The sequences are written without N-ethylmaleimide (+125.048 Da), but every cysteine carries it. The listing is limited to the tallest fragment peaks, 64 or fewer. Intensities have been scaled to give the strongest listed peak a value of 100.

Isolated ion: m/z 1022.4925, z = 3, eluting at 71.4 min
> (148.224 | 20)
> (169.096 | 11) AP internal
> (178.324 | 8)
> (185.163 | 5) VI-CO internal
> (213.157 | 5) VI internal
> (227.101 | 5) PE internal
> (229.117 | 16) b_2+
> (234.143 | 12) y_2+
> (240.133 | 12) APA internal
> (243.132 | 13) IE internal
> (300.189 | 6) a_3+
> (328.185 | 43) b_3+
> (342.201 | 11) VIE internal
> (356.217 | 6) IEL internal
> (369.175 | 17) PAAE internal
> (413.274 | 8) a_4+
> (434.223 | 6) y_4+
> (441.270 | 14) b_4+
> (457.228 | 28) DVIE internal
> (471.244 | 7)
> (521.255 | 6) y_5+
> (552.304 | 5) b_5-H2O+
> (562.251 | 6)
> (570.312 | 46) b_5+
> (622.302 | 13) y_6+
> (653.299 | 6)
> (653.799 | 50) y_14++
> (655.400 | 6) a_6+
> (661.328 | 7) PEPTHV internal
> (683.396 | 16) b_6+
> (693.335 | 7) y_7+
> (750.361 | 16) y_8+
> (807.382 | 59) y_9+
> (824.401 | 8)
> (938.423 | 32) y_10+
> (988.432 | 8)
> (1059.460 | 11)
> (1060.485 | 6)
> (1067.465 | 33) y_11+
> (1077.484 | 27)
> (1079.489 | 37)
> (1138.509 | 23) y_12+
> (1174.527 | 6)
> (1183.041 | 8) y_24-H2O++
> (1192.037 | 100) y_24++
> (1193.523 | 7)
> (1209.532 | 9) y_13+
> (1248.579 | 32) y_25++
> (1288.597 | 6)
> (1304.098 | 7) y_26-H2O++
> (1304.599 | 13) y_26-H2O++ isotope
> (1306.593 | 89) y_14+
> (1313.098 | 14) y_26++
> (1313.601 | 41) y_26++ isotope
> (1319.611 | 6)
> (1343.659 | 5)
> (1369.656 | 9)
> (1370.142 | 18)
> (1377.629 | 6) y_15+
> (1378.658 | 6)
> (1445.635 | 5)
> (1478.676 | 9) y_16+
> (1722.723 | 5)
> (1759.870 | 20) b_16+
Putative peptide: LDVIELPEPTHVDETAPAAEMGGATSAESK
Confidence: 99%
Chemical formula: C130H209N33O50S; Monoisotopic mass: 3064.4547 Da; Precursor error: +0.3 ppm; Share of listed intensity explained: 80%; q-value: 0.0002; Source protein: Proteophosphoglycan ppg4 (FGENESH: predicted gene_1.740, A0A0K3C5E0); Protein's organism: Rhodotorula toruloides

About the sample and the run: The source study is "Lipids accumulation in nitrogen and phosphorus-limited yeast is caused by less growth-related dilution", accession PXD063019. Species listed for the study: Yarrowia lipolytica and Rhodotorula toruloides. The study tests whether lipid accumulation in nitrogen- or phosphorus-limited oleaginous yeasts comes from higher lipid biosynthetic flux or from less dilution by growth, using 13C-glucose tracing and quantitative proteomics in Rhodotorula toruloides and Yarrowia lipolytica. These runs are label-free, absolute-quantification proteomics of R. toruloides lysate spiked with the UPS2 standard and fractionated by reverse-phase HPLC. Cleaved with trypsin. The method of fragmentation was HCD.